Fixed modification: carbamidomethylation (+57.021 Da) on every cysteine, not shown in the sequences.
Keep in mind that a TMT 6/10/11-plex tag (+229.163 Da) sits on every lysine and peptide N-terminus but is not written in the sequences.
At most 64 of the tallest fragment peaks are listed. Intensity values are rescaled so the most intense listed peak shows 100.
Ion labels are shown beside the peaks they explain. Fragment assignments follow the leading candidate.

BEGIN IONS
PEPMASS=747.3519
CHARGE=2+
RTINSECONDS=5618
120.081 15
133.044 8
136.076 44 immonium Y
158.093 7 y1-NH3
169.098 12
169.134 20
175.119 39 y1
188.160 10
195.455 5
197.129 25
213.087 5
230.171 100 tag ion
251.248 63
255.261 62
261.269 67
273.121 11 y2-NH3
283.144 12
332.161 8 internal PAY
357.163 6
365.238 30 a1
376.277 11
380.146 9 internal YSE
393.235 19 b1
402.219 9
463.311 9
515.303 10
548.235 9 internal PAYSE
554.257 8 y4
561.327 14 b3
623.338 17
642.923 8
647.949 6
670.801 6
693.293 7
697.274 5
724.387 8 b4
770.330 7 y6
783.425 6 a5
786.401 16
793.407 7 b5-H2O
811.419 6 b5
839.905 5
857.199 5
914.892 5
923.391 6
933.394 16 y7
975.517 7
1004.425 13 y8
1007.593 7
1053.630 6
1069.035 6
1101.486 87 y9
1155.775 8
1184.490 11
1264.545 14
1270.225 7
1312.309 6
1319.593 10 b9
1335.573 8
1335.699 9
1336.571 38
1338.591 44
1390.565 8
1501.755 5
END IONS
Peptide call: YPAYSEYTDR
Estimated confidence: 0.90
Runners-up: -
Theoretical neutral mass: 1492.7037 Da; Mass error: -9.7 ppm; Explained intensity: 43%; Cleavages seen: 7 of 9; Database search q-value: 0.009; From protein: Uncharacterized protein (MGAL_10B091031, A0A8B6BW23); Position in protein: 203-212; Neutral mass: 1492.689 Da

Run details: Sample organism: Mytilus galloprovincialis. Conditions of this sample: run type: fraction series; material: gills; mixed conditions: control, solvent control (acetone) and TDCPP 10 µg/L at 7 and 28 days; extract: high pH reversed-phase peptide fraction; fraction: fraction 2. The peptides result from digestion with trypsin. The instrument used was LTQ Orbitrap Elite.